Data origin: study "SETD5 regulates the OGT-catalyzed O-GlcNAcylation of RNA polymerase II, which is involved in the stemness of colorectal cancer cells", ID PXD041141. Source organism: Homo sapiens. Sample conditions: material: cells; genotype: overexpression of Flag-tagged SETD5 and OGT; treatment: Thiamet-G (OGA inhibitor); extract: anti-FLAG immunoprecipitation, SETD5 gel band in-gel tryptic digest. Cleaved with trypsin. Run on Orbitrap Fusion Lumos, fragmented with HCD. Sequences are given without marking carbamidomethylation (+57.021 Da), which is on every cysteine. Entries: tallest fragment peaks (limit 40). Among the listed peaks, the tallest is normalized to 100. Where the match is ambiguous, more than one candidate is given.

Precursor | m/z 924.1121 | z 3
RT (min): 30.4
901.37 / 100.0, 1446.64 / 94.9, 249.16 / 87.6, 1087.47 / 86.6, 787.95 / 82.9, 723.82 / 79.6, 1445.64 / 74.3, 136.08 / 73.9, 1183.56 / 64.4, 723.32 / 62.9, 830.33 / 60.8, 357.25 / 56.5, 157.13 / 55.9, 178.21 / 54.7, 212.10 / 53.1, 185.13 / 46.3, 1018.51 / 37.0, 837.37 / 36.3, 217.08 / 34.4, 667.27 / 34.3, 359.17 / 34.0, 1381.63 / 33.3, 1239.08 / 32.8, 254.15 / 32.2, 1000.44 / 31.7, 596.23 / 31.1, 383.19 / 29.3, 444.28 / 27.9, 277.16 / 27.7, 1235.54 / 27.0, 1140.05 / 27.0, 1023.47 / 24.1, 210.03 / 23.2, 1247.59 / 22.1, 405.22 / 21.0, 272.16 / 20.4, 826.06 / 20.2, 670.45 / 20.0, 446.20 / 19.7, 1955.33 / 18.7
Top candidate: LYQSNENSSSSSICKDNADLLSPLK
Posterior probability: 90%
PTMs: only the fixed ones; Formula: C115H188N32O45S; Theoretical neutral mass: 2769.3127 Da; Error: +0.6 ppm; Matched intensity: 28%; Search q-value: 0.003; Protein match: Histone-lysine N-methyltransferase SETD5 (SETD5, Q9C0A6); Position in protein: 808-832; Taxon: Homo sapiens; Termini: one end was not made by the enzyme; Stretches of unproven order: L1-Y2, N5-E6, N7-D19, P23-K25
Assignments: {"136.08": "Imm-Y", "249.16": "a(2)", "277.16": "b(2)", "357.25": "y(3)", "405.22": "b(3)", "444.28": "y(4)", "670.45": "y(6)", "1018.51": "y(19)²⁺", "1140.05": "y(21)²⁺", "1183.56": "y(22)²⁺", "1239.08": "y(23)-NH3²⁺", "1247.59": "y(23)²⁺"}